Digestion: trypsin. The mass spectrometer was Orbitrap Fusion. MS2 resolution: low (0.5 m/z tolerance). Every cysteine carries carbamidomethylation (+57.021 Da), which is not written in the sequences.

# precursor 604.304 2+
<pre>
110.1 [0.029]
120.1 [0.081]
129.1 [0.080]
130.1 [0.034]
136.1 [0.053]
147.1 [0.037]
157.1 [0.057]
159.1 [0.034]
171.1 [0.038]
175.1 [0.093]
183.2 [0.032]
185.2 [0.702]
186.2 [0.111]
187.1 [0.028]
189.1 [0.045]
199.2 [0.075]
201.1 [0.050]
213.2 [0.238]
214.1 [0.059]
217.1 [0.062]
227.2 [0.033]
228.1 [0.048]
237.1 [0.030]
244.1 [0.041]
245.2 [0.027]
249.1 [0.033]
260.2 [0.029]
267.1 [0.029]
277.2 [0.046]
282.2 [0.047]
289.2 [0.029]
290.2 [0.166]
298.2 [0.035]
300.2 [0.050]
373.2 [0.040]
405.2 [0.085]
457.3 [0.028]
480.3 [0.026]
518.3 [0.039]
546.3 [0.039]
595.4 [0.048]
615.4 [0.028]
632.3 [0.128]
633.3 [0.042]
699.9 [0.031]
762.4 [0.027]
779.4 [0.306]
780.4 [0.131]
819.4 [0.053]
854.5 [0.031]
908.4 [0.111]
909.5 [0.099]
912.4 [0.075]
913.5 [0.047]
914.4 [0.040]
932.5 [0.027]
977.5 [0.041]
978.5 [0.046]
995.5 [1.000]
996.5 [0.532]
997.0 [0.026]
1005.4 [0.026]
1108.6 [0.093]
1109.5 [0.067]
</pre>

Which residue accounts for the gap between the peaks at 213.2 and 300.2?
The gap is 87.0, which matches serine (S), residue mass 87.0.

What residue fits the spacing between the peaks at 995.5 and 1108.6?
The gap equals 113.1 and corresponds to leucine or isoleucine (L/I), which has a residue mass of 113.1.

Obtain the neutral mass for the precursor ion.
Result 1206.593 Da; calc: (m/z − 1.00728) × 2.

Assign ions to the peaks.
175.1,y1
290.2,y2
405.2,y3
518.3,y4
632.3,y5
779.4,y6
908.4,y7
995.5,y8
1108.6,y9
213.2,b2
300.2,b3
157.1,y1-H2O
615.4,y5-NH3
762.4,y6-NH3
977.5,y8-H2O
978.5,y8-NH3
282.2,b3-H2O
185.2,a2
595.4,parent-H2O^2+
120.1,imm F
633.3,y5 isotope
780.4,y6 isotope
996.5,y8 isotope
1109.5,y9 isotope

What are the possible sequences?
VLSEFNLDDR (prob. 99%)